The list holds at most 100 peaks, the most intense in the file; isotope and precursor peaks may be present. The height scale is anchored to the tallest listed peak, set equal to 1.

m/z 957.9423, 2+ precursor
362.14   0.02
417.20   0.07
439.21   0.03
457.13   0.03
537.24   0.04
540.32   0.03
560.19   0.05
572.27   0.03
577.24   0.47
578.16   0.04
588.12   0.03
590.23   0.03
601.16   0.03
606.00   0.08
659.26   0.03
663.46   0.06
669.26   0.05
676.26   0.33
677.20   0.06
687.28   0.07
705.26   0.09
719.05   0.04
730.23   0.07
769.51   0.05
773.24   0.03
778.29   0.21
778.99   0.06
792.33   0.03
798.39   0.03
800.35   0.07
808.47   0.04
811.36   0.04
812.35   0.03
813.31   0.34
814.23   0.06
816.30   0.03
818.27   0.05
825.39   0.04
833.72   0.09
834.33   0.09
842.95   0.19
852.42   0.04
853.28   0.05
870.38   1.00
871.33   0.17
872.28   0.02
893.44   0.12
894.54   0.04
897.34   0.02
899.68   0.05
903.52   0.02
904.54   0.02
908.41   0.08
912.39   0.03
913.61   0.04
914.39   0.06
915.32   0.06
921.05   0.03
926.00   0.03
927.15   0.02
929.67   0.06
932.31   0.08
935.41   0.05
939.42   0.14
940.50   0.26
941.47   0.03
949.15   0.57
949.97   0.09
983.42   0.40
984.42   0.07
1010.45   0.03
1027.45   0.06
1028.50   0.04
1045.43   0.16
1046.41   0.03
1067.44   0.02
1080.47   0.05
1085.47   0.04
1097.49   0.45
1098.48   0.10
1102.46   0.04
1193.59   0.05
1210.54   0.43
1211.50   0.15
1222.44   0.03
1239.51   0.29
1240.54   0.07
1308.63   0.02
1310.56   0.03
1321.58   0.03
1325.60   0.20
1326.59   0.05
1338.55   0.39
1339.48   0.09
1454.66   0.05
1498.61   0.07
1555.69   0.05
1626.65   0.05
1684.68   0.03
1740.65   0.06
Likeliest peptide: VMETEDLNLGHVC(cam)QNR
Estimated confidence: 99%
Monoisotopic mass: 1913.8724 Da
Error: -1.2 ppm
Precursor neutral mass: 1913.870 Da
Order not shown by the fragments: none
Peak labels: 417.20 [y3]; 560.19 [y4-NH3]; 572.27 [b5-H2O]; 577.24 [y4]; 578.16 [y4 M+1]; 590.23 [b5]; 659.26 [y5-NH3]; 676.26 [y5]; 687.28 [b6-H2O]; 705.26 [b6]; 778.29 [y13++]; 800.35 [b7-H2O]; 813.31 [y6]; 814.23 [y6 M+1]; 818.27 [b7]; 834.33 [y14-H2O++ or y14-NH3++]; 842.95 [y14++]; 852.42 [y7-H2O]; 853.28 [y7-NH3]; 870.38 [y7]; 871.33 [y7 M+1]; 908.41 [y15++]; 914.39 [b8-H2O]; 932.31 [b8]; 949.15 [precursor-H2O++]; 983.42 [y8]; 984.42 [y8 M+1]; 1027.45 [b9-H2O]; 1045.43 [b9]; 1046.41 [b9 M+1]; 1080.47 [y9-NH3]; 1085.47 [b10-NH3]; 1097.49 [y9]; 1098.48 [y9 M+1]; 1102.46 [b10]; 1193.59 [y10-NH3]; 1210.54 [y10]; 1211.50 [y10 M+1]; 1222.44 [b11-NH3]; 1239.51 [b11]; 1240.54 [b11 M+1]; 1308.63 [y11-NH3]; 1310.56 [a12]; 1321.58 [b12-NH3]; 1325.60 [y11]; 1326.59 [y11 M+1]; 1338.55 [b12]; 1339.48 [b12 M+1]; 1454.66 [y12]; 1498.61 [b13]; 1555.69 [y13]; 1626.65 [b14]; 1684.68 [y14]; 1740.65 [b15]

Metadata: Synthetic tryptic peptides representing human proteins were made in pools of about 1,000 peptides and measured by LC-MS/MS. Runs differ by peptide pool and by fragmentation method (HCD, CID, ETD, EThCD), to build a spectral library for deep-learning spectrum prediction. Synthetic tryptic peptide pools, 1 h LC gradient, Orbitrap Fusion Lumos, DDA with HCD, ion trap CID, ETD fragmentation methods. Recorded for this sample: run type: standard; material: synthetic tryptic peptide pool. These are CID spectra. The fragment scans are low resolution (about ±0.5 m/z). Material: synthetic peptides.